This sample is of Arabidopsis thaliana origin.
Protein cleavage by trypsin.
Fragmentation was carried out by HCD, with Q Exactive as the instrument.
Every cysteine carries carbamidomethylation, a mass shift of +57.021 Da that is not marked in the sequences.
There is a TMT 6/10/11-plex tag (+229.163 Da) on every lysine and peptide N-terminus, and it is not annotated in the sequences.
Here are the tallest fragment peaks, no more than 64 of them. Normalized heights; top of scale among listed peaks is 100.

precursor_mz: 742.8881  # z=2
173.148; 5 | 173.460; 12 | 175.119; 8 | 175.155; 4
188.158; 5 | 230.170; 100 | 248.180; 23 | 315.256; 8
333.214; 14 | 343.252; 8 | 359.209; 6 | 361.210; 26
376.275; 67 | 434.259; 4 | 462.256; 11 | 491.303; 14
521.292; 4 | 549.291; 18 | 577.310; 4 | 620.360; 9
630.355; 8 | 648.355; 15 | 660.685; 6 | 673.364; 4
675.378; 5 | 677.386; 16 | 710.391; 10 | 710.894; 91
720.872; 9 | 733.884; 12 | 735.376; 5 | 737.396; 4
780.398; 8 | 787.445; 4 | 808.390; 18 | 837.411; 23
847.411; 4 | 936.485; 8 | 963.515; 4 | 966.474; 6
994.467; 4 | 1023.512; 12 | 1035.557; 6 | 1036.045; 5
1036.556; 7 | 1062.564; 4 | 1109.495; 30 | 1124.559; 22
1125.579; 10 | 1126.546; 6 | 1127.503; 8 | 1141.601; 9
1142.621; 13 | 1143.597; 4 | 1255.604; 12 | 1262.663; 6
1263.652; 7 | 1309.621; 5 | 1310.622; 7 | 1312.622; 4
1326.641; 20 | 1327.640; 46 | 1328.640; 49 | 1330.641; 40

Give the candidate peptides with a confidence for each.
1. MTSVCWDK [99%]

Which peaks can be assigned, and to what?
* 230.170 = intact tag
* 333.214 = a1
* 361.210 = b1
* 376.275 = y1
* 434.259 = a2
* 462.256 = b2
* 491.303 = y2
* 521.292 = a3
* 549.291 = b3
* 620.360 = a4
* 630.355 = b4-18
* 648.355 = b4
* 677.386 = y3
* 733.884 = p-18^2
* 780.398 = a5
* 808.390 = b5
* 837.411 = y4
* 936.485 = y5
* 966.474 = a6
* 994.467 = b6
* 1023.512 = y6
* 1109.495 = b7
* 1124.559 = y7

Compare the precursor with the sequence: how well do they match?
Calculation gives m/z 742.8857, hence an error of +3.2 ppm.